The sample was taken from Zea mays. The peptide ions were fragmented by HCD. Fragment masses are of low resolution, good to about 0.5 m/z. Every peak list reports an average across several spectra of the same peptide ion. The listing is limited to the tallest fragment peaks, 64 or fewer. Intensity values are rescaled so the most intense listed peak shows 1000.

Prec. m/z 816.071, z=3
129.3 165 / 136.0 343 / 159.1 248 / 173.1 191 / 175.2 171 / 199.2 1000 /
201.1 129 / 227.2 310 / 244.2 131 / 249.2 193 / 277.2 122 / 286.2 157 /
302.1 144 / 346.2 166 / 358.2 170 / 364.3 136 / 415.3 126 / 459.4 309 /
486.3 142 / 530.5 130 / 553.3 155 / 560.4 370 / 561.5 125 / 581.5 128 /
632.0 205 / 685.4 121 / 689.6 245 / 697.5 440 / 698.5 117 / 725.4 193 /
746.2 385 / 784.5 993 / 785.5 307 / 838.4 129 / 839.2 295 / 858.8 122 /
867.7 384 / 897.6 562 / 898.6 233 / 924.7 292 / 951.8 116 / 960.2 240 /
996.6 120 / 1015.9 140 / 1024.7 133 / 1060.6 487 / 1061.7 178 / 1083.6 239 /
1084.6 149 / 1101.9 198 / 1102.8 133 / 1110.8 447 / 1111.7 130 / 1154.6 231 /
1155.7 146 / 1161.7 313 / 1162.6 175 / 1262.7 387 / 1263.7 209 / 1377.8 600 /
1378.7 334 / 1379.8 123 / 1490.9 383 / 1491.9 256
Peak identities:
m/z 175.2: y1+
m/z 459.4: y4+
m/z 560.4: y5+
m/z 697.5: y6+
m/z 784.5: y7+
m/z 897.6: y8+
m/z 1060.6: y9+
m/z 1161.7: y10+
m/z 1262.7: y11+
m/z 632.0: y11++
m/z 1377.8: y12+
m/z 689.6: y12++
m/z 1490.9: y13+
m/z 746.2: y13++
m/z 839.2: y14++
m/z 867.7: y15++
m/z 924.7: y16++
m/z 960.2: y17++
m/z 1024.7: y18++
m/z 1110.8: y20++
m/z 227.2: b2+
m/z 858.8: y15-H2O++
m/z 199.2: a2+
m/z 581.5: y10++ or b6-H2O+
m/z 136.0: imm. Y
m/z 159.1: imm. W
m/z 561.5: y5+ isotope
m/z 698.5: y6+ isotope
m/z 785.5: y7+ isotope
m/z 898.6: y8+ isotope
m/z 1061.7: y9+ isotope
m/z 1162.6: y10+ isotope
m/z 1263.7: y11+ isotope
m/z 1378.7: y12+ isotope
m/z 1491.9: y13+ isotope
Possible peptides:
1) LLGDEANGWLDTTYLSHTGNIR: very strong, 99%
Theoretical neutral mass: 2445.1925 Da
Intensity explained: 73%